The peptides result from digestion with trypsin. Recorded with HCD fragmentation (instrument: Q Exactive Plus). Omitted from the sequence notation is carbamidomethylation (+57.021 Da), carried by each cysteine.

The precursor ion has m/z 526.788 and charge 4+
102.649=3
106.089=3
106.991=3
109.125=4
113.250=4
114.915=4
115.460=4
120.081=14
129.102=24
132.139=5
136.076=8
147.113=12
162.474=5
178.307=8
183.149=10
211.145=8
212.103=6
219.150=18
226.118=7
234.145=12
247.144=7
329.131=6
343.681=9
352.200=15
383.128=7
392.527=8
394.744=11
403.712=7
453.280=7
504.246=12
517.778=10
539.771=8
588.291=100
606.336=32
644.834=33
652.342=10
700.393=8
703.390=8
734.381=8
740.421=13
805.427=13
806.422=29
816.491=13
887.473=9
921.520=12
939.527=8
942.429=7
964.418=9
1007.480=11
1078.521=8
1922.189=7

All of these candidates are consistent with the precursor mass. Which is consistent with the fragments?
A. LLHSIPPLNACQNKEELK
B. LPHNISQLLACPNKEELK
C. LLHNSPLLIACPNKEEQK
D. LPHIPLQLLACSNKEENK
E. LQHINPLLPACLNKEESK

The answer is E.

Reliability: 99%
What each peak is: 129.10 (y1-H2O), 147.11 (y1), 183.15 (internal PL-CO), 211.15 (internal PL), 212.10 (internal NP), 234.15 (y2), 343.68 (b6-NH3²⁺), 352.20 (b6²⁺), 392.53 (y10³⁺), 504.25 (y8²⁺), 539.77 (y9²⁺), 588.29 (y10²⁺), 606.34 (b5), 644.83 (y11²⁺), 703.39 (b6), 1007.48 (y8), 1078.52 (y9)